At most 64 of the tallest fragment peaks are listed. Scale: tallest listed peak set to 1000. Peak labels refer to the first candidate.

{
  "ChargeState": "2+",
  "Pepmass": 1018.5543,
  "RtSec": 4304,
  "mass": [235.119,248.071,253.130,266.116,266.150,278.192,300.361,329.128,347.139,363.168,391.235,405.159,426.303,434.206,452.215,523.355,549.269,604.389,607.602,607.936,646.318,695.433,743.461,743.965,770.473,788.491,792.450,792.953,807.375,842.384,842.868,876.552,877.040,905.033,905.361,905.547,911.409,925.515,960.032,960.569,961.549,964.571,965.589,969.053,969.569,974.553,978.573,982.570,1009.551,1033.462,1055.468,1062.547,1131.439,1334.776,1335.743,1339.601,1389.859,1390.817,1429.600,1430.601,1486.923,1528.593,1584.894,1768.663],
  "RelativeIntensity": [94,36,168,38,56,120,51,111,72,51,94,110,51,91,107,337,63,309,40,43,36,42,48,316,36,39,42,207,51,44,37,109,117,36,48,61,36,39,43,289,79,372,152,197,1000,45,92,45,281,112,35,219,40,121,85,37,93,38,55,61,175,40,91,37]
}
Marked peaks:
mz,ion
604.39,y5
1062.55,y9
1584.89,y14
792.95,y14^2+
925.52,y17^2+
452.22,b5
549.27,b6
646.32,b7
964.57,y9-H3PO4
1389.86,y13-H3PO4
695.43,y13-H3PO4^2+
1486.92,y14-H3PO4
743.97,y14-H3PO4^2+
266.12,b3-H2O
363.17,b4-H2O
434.21,b5-H2O
969.57,precursor-H3PO4^2+
1009.55,precursor-H2O^2+
266.15,int PPA
391.24,int PPPV
426.30,int PPVK[Label:2H(4)]
523.36,int PPPVK[Label:2H(4)]
Proposed peptides: {"EGPPAPPPVK[Label:2H(4)]PPPS[Phospho]PVNIR[Label:13C(6)]": "high, 90%"}
Modifications: a SILAC label on K10, phosphorylation on S14 and a heavy SILAC label on R19; Formula: C84[13C]6H141[2H]4N24O27P; Share of listed intensity explained: 56%; Backbone bonds with an ion: 6 of 18; From protein: WAS/WASL-interacting protein family member 2 (WIPF2, Q8TF74); Protein positions: 222-240; Species: Homo sapiens; Residues whose order the peaks leave open: E1-G2, P3-A5, P8-K10, P11-S14, P15-R19

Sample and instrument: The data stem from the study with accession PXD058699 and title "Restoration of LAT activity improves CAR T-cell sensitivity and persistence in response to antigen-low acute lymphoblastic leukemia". The sample was taken from Homo sapiens. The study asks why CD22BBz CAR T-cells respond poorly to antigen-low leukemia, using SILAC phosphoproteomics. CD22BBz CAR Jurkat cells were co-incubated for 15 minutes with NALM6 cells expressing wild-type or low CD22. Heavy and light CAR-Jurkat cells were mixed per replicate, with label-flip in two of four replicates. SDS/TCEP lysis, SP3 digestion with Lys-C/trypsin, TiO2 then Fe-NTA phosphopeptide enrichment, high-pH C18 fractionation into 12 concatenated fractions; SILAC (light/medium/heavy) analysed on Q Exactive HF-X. Conditions of this sample: strain: Jurkat (CD22BBz CAR clone) co-incubated with NALM6; material: cells; time: 15 min co-incubation; extract: phosphopeptides (TiO2 and Fe-NTA enrichment); fraction: high pH fraction 11. Digestion enzyme: trypsin. MS instrument: Q Exactive HF-X | fragmentation: HCD.